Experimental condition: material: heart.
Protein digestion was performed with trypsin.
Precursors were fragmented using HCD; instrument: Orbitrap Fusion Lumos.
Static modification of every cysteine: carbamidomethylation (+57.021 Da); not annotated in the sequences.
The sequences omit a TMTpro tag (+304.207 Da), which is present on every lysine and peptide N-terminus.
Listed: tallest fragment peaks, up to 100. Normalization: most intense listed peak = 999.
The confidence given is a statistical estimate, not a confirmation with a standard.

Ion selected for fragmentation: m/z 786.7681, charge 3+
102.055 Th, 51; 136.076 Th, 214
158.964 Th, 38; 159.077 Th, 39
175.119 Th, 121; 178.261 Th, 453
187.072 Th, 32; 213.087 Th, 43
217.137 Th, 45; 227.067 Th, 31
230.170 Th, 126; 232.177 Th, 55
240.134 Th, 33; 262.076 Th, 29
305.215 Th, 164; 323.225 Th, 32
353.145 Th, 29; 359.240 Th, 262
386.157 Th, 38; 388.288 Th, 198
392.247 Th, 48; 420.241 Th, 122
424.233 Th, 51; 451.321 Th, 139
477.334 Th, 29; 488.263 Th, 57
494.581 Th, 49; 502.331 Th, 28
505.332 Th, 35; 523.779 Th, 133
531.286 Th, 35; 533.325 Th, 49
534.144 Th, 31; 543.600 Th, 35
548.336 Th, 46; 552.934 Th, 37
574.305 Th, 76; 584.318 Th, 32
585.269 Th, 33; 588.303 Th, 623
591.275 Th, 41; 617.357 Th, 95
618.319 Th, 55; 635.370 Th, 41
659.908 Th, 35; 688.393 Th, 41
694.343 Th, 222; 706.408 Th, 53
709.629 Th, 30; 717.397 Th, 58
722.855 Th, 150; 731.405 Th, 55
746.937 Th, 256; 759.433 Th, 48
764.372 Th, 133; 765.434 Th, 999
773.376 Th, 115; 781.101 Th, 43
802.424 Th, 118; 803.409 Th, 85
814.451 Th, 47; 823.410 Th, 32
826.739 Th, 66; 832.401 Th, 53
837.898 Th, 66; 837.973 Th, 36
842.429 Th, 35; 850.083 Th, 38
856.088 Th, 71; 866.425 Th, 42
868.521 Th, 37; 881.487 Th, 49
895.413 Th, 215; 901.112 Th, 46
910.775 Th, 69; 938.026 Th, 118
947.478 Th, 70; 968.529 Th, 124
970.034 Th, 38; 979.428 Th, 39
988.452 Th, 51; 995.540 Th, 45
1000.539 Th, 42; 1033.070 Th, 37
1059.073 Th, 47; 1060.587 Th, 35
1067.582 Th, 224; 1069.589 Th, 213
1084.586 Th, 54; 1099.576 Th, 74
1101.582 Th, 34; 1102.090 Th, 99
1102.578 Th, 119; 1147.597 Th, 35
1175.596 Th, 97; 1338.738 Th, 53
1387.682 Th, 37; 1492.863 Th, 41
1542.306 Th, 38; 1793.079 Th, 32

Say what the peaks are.
175.119 is y1; 359.240 is y3; 531.286 is y5; 618.319 is y6; 731.405 is y7; 947.478 is y9; 1492.863 is y11; 746.937 is y11^2+; 970.034 is y15^2+; 420.241 is b1; 533.325 is b2; 866.425 is b5; 706.408 is b7^2+; 814.451 is b9^2+; 842.429 is y8-H2O; 938.026 is y15-CH4SO^2+; 802.424 is b5-CH4SO; 392.247 is a1; 505.332 is a2; 765.434 is p-CH4SO^3+; 102.055 is imm. E; 305.215 is tag ion

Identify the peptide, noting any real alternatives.
DLM[+15.9949]ADLKSEISGDLAR 0.99

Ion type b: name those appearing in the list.
b1, b2, b5, b7 and b9.